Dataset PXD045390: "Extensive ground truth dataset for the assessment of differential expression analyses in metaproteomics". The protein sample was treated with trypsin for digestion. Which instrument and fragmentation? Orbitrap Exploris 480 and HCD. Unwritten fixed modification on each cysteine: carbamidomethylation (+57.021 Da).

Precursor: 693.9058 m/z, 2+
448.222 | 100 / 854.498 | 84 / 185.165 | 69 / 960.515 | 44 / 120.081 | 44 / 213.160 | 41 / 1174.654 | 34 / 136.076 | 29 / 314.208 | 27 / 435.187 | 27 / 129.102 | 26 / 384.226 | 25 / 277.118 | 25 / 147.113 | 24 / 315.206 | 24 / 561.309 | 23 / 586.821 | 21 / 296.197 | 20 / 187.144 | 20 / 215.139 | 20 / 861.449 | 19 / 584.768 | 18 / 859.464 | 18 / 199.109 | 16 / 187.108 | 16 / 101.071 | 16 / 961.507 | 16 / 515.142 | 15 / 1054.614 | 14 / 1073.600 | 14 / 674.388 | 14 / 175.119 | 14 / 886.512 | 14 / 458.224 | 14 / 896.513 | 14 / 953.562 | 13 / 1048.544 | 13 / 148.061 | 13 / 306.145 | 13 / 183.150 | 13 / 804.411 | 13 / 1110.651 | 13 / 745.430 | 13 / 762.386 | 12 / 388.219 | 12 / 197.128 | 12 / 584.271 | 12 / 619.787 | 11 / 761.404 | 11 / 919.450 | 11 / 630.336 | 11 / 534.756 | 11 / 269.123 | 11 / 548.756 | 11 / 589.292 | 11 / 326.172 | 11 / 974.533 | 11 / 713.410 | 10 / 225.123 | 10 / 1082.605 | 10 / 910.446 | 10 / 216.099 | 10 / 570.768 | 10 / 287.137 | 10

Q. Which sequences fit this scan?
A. {"VITLTNALLPGM[Oxidation]K": "99%"}

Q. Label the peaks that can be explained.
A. 147.113 -> y1; 448.222 -> y4; 561.309 -> y5; 674.388 -> y6; 745.430 -> y7; 859.464 -> y8; 960.515 -> y9; 1073.600 -> y10; 1174.654 -> y11; 213.160 -> b2; 314.208 -> b3; 713.410 -> b7; 129.102 -> y1-H2O; 277.118 -> y2-NH3; 384.226 -> y4-CH4SO; 1110.651 -> y11-CH4SO; 296.197 -> b3-H2O; 185.165 -> a2; 269.123 -> internal TNA-H2O; 287.137 -> internal TNA

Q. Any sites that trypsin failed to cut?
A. Zero missed sites.

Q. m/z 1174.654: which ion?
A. The annotation at m/z 1174.654 is y11, which stands for the last 11 residues (TLTNALLPGMK), charge 1+.

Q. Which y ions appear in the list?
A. y1, y4, y5, y6, y7, y8, y9, y10 and y11.